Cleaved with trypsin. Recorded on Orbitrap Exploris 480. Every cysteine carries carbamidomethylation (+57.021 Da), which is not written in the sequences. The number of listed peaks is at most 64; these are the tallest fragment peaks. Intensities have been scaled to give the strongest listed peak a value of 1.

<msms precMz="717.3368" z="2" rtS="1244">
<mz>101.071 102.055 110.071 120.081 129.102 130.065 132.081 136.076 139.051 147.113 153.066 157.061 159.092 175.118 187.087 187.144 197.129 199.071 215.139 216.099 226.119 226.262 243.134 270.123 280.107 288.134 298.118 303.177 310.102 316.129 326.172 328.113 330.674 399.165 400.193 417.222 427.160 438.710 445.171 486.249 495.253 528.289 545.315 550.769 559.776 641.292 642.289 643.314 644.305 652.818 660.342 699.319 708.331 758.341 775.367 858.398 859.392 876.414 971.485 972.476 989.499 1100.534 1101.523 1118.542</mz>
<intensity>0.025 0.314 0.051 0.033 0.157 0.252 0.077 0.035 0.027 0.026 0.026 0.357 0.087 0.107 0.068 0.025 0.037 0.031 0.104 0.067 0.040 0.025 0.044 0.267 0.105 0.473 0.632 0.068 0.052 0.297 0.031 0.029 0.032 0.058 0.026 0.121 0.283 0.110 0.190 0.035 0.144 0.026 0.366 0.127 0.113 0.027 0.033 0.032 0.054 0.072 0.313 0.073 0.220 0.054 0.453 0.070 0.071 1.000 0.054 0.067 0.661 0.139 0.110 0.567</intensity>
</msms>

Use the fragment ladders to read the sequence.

Neutral mass 1432.659 Da (precursor m/z 717.3368, 2+).

The y-ion series, read from the C-terminus, with a start of 19.018 (water plus a proton):
y1 175.118: +156.100 = R
y2 303.177: +128.059 = Q
y3 417.222: +114.045 = N
y4 545.315: +128.093 = K
y5 660.342: +115.027 = D
y6 775.367: +115.025 = D
y7 876.414: +101.047 = T
y8 989.499: +113.085 = L/I
y9 1118.542: +129.043 = E
From the last y ion to the whole peptide (MH+): 315.12 = maybe E + W; order not shown

The b-ion series, read from the N-terminus, with a start of 1.007 (one proton):
b2 316.129: +315.122 = maybe E + W; order not shown
b3 445.171: +129.042 = E

Partial sequence: [315.122 Da]ELTDDKNQR. Mass does not tell L from I, so L stands for either.

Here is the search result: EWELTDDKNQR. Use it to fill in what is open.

315.122 Da is EW, whose residues add up to 315.122.
The peptide's calculated mass is 1432.658 Da.

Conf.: near certain
Peak labels:
175.118  y1
303.177  y2
417.222  y3
545.315  y4
660.342  y5
330.674  y5²⁺
775.367  y6
876.414  y7
438.710  y7²⁺
989.499  y8
495.253  y8²⁺
1118.542  y9
559.776  y9²⁺
652.818  y10²⁺
316.129  b2
445.171  b3
400.193  y3-NH3
528.289  y4-NH3
643.314  y5-NH3
758.341  y6-NH3
858.398  y7-H2O
859.392  y7-NH3
971.485  y8-H2O
972.476  y8-NH3
486.249  y8-H2O²⁺
1100.534  y9-H2O
1101.523  y9-NH3
550.769  y9-H2O²⁺
644.305  y10-NH3²⁺
298.118  b2-H2O
427.160  b3-H2O
641.292  b5-H2O
102.055  a1
288.134  a2
708.331  parent-H2O²⁺
187.144  internal LT-CO
197.129  internal LT-H2O
215.139  internal LT
243.134  internal EL
101.071  imm(Q)
159.092  imm(W)